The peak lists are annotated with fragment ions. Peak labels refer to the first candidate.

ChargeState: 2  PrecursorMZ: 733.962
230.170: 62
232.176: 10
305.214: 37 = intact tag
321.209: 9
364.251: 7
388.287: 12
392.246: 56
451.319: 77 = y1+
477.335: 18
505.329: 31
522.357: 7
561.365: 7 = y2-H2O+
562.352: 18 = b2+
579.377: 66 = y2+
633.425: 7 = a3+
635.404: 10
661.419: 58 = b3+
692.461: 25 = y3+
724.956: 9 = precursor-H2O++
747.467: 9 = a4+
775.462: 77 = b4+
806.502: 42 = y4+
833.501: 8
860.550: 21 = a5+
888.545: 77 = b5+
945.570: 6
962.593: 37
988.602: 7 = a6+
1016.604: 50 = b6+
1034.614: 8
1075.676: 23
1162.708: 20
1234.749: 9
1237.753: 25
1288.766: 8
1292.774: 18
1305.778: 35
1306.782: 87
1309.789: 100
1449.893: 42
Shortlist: {"EK(+304.21)VNLQK(+304.21)": "80%"}
Observed mass: 1465.909 Da

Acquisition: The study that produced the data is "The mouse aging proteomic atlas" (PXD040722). The origin of the sample is Mus musculus. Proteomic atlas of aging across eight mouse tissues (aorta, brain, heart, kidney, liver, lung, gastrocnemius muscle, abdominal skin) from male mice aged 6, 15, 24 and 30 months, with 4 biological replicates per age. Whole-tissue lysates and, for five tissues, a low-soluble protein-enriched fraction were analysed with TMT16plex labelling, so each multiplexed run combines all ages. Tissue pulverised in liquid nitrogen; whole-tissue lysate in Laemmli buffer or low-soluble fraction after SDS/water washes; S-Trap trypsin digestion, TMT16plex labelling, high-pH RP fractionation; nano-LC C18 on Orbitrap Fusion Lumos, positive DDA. Conditions of this sample: strain: C57BL/6J; genotype: wild type; mixed in run: ages 6, 15, 24 and 30 months. Protease: trypsin. Data were collected on Orbitrap Fusion Lumos.